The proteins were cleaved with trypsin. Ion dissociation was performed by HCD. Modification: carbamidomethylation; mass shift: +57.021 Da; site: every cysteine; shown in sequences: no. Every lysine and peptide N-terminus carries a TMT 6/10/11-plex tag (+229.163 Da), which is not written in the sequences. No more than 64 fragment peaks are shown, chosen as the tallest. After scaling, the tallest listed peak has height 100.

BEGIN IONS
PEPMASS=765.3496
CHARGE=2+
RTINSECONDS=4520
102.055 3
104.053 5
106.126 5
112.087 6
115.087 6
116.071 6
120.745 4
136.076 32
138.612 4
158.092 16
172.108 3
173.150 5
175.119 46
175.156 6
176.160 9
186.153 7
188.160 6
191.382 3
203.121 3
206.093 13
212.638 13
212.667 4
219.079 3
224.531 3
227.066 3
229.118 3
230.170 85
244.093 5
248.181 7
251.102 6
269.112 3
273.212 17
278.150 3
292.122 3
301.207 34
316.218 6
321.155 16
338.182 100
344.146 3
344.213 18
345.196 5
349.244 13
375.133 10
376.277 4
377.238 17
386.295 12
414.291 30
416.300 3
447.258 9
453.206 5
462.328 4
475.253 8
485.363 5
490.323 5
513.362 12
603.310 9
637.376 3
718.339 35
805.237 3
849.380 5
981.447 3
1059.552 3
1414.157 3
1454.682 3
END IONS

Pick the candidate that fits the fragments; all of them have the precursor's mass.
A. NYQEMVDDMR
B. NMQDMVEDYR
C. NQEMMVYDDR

B; NMQDMVEDYR.

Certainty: 0.99
Fragment matches:
y1+: 175.119
y2+: 338.182
y3+: 453.206
b1+: 344.213
b2+: 475.253
b3+: 603.310
b4+: 718.339
b5+: 849.380
y1-NH3+: 158.092
y2-NH3+: 321.155
a1+: 316.218
a2+: 447.258
VE internal: 229.118
QD internal: 244.093
VED internal: 344.146
MQD internal: 375.133
E immonium: 102.055
M immonium: 104.053
R-NH3 immonium: 112.087
Y immonium: 136.076
cleaved tag: 230.170